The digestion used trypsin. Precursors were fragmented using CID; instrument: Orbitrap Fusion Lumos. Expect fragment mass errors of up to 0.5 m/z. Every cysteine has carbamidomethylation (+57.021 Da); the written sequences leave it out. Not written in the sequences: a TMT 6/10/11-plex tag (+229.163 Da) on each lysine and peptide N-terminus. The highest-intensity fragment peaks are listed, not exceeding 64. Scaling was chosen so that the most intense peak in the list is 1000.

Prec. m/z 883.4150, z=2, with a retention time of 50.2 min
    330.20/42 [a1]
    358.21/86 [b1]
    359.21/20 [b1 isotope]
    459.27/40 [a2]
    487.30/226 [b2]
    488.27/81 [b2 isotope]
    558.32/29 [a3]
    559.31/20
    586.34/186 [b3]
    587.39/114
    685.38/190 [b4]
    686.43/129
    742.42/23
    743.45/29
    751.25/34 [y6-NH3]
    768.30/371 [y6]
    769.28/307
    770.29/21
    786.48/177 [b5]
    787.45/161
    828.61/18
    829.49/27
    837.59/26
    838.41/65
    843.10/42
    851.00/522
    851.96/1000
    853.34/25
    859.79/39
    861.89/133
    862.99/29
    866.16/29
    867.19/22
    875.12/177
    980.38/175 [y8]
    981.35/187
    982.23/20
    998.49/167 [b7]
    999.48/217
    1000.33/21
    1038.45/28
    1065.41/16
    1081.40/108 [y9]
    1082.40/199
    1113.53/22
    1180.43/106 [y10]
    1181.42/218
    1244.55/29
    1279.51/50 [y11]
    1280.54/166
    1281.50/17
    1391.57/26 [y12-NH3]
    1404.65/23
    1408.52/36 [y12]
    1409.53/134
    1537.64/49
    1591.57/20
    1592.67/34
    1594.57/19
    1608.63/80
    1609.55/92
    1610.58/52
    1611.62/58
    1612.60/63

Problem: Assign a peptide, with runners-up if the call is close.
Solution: {"QEVVTPDNMCMGR": "99%"}

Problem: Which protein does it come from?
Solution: Protein C-ets-1 (ETS1, P14921), residues 228 to 240.

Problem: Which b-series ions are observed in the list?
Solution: b1, b2, b3, b4, b5 and b7.

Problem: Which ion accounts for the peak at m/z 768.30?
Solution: m/z 768.30 represents y6, namely the last 6 residues (NMCMGR), charge 1+.

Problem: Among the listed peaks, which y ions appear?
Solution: y6, y8, y9, y10, y11 and y12.